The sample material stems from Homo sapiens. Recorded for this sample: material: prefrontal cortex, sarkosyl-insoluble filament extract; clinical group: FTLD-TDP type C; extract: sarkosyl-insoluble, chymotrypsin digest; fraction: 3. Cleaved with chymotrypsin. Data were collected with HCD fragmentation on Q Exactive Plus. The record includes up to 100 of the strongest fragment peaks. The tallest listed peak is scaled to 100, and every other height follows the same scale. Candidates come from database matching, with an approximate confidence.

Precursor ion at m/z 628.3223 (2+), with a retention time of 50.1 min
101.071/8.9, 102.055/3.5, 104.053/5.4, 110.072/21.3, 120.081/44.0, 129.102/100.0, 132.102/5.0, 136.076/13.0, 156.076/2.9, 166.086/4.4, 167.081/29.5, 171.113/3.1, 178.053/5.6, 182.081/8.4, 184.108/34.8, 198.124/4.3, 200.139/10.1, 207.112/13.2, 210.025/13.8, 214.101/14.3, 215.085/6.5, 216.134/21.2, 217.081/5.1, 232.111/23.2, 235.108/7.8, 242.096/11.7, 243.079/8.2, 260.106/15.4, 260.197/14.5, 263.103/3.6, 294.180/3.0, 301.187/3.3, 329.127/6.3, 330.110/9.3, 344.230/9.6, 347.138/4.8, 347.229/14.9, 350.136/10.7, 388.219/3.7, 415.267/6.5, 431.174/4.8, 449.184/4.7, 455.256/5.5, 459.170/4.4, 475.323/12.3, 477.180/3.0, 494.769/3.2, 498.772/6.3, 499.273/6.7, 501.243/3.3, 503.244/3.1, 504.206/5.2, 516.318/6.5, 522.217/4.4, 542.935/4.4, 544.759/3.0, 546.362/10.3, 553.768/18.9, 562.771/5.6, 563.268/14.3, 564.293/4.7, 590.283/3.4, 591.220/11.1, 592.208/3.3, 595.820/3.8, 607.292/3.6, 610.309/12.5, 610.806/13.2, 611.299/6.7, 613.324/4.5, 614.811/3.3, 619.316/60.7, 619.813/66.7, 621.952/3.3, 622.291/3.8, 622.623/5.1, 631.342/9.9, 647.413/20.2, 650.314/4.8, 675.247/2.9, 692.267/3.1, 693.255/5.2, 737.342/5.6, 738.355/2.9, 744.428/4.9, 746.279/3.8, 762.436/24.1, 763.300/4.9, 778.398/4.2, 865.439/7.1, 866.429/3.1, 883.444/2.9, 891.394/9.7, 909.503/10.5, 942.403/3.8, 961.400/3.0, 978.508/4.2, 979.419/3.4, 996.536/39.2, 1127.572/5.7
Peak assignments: 101.071 a1; 104.053 M immonium; 120.081 F immonium; 132.102 y1; 198.124 int KS-H2O; 200.139 int AK; 207.112 int SF-CO; 216.134 int KS; 217.081 int DT; 232.111 a2; 235.108 int SF; 242.096 b2-H2O; 243.079 b2-NH3; 260.106 b2; 260.197 y2; 263.103 int FD; 301.187 int TAK; 329.127 b3-H2O; 330.110 b3-NH3; 344.230 int KSK; 347.138 b3; 347.229 y3; 350.136 int SFD; 388.219 int TAKS; 415.267 int AKSK; 455.256 y8++; 475.323 y4; 477.180 b4-NH3; 498.772 y9++; 499.273 y9++ 13C; 546.362 y5; 553.768 b10-H2O++; 562.771 b10++; 564.293 y10++; 591.220 b5-H2O; 592.208 b5-NH3; 619.316 precursor-H2O++; 619.813 precursor-NH3++; 647.413 y6; 692.267 b6-H2O; 693.255 b6-NH3; 744.428 y7-H2O; 762.436 y7; 909.503 y8; 979.419 b9-NH3; 996.536 y9; 1127.572 y10
Proposed peptides:
- QMSFDTAKSKL: 0.99
Mods: none | Molecular formula: C54H90N14O18S | Monoisotopic mass: 1254.6278 Da | Mass error: +1.8 ppm | Protein match: Non-selective voltage-gated ion channel VDAC3 (VDAC3, Q9Y277) | Taxon: Homo sapiens | Neutral mass: 1254.630 Da